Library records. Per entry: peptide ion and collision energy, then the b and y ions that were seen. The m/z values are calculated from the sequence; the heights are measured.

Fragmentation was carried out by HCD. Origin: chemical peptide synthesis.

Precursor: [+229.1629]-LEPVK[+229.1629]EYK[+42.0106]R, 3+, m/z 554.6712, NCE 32
175.119 43 y_1+
343.254 18 b_1+
345.224 3 y_2+
472.297 49 b_2+
497.798 6 y_5++
508.288 23 y_3+
513.342 33 b_5++
547.332 2 y_6++
569.350 3 b_3+
577.863 87 b_6++
595.858 100 y_7++
637.330 5 y_4+
659.395 32 b_7++
660.380 32 y_8++
668.418 19 b_4+
744.447 45 b_8++
1190.709 3 y_7+

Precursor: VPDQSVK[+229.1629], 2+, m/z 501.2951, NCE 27
197.128 5 b_2+
312.155 3 b_3+
345.721 4 y_4++
376.276 21 y_1+
440.214 6 b_4+
451.761 100 y_6++
475.344 10 y_2+
527.246 4 b_5+
562.376 20 y_3+
690.435 5 y_4+
805.462 14 y_5+

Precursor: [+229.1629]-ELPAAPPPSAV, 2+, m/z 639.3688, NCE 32
189.123 2 y_2+
359.213 5 b_1+
373.208 7 y_4+
470.261 31 y_5+
472.297 20 b_2+
567.314 56 y_6+
569.350 2 b_3+
638.351 1 y_7+
640.387 28 b_4+
711.424 100 b_5+
808.477 5 b_6+

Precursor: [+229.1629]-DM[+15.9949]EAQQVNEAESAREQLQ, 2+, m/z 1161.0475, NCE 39
147.076 15 y_1+
260.160 10 y_2+
345.197 100 b_1+
388.219 2 y_3+
492.233 7 b_2+
621.275 13 b_3+
673.363 8 y_5+
692.312 7 b_4+
744.400 11 y_6+
820.371 8 b_5+
831.432 28 y_7+
948.429 8 b_6+
960.474 7 y_8+
1031.512 27 y_9+
1047.498 4 b_7+
1160.554 8 y_10+
1161.541 9 b_8+
1274.597 17 y_11+
1373.666 12 y_12+
1501.724 7 y_13+
1629.783 4 y_14+
1700.820 7 y_15+
1829.862 2 y_16+

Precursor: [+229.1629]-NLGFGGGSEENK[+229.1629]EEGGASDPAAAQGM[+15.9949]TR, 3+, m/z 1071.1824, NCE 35
175.119 17 y_1+
276.167 11 y_2+
344.213 55 b_1+
457.297 30 b_2+
480.223 2 y_4+
514.319 26 b_3+
608.282 2 y_5+
661.387 19 b_4+
679.319 4 y_6+
718.409 9 b_5+
775.430 9 b_6+
824.938 11 b_12++
832.451 4 b_7+
889.460 17 b_13++
918.446 55 y_9+
953.981 19 b_14++
982.492 9 b_15++
1011.002 9 b_16++
1046.521 9 b_17++
1048.526 11 b_9+
1090.037 6 b_18++
1147.551 100 b_19++
1177.569 11 b_10+
1196.077 2 b_20++
1231.595 6 b_21++
1247.569 2 y_23++
1248.564 2 y_13+
1267.114 6 b_22++
1291.612 6 b_11+
1302.633 4 b_23++
1305.585 4 y_14+
1366.662 2 b_24++
1434.628 4 y_15+

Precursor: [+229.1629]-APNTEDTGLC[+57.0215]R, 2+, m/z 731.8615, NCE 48
175.119 69 y_1+
301.207 92 b_1+
335.150 19 y_2+
398.260 6 b_2+
448.234 5 y_3+
505.255 19 y_4+
512.303 21 b_3+
606.303 100 y_5+
613.351 15 b_4+
721.330 12 y_6+
742.393 8 b_5+
850.372 5 y_7+
857.420 19 b_6+
951.420 5 y_8+
958.468 4 b_7+
1015.489 6 b_8+
1065.463 4 y_9+
1162.516 10 y_10+

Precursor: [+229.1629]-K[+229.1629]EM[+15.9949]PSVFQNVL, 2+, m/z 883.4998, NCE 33
231.170 3 y_2+
345.213 2 y_3+
473.272 2 y_4+
524.299 13 b_5++
573.833 26 b_6++
587.428 6 b_1+
620.340 1 y_5+
647.367 25 b_7++
711.397 46 b_8++
716.471 10 b_2+
768.418 100 b_9++
817.952 41 b_10++
863.506 7 b_3+
903.493 2 y_8+
1047.591 3 b_5+
1146.659 8 b_6+
1293.728 5 b_7+
1421.786 2 b_8+

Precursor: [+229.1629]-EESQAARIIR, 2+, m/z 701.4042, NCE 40
175.119 100 y_1+
288.203 13 y_2+
359.213 41 b_1+
401.287 12 y_3+
457.780 11 y_8++
488.255 37 b_2+
501.264 40 b_7++
522.301 16 y_9++
557.806 8 b_8++
575.287 14 b_3+
614.348 20 b_9++
699.462 6 y_6+
703.346 31 b_4+
774.383 29 b_5+
845.420 24 b_6+
914.553 18 y_8+
1001.521 14 b_7+
1043.596 10 y_9+
1114.605 11 b_8+